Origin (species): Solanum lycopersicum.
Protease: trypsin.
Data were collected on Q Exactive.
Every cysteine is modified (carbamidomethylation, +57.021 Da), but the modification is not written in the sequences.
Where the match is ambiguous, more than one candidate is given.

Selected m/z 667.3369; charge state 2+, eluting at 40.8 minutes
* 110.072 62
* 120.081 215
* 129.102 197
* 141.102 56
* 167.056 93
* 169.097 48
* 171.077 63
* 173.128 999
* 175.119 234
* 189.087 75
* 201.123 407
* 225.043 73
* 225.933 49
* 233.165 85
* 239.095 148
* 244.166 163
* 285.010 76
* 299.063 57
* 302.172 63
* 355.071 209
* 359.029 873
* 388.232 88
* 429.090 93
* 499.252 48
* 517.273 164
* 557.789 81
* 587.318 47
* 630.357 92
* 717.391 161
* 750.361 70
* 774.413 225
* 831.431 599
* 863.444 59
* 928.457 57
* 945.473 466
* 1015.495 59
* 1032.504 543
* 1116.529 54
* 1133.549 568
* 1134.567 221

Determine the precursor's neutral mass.
The neutral mass is 1332.659 Da, from (m/z − 1.00728) × 2.

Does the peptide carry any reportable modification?
No modifications to list.

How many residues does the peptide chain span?
It has 13 residues.

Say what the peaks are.
175.119: y_1 +R, 388.232: y_3 +NV, 517.273: y_4 +E, 630.357: y_5 +L, 717.391: y_6 +S, 774.413: y_7 +G, 831.431: y_8 +G, 945.473: y_9 +N, 1032.504: y_10 +S, 1133.549: y_11 +T, 201.123: b_2 +SI, 302.172: b_3 +T, 928.457: y_9-NH3, 1116.529: y_11-NH3, 173.128: a_2, 171.077: internal-TS-H2O, 189.087: internal-TS

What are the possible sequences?
1) SITSNGGSLENVR	99%

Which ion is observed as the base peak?
The ion a_2 gives the peak at m/z 173.128; it corresponds to the first 2 residues (SI), charge 1+, minus CO.

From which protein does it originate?
Tudor domain-containing protein (LOC101268581, A0A3Q7HSC9), residues 328 to 340.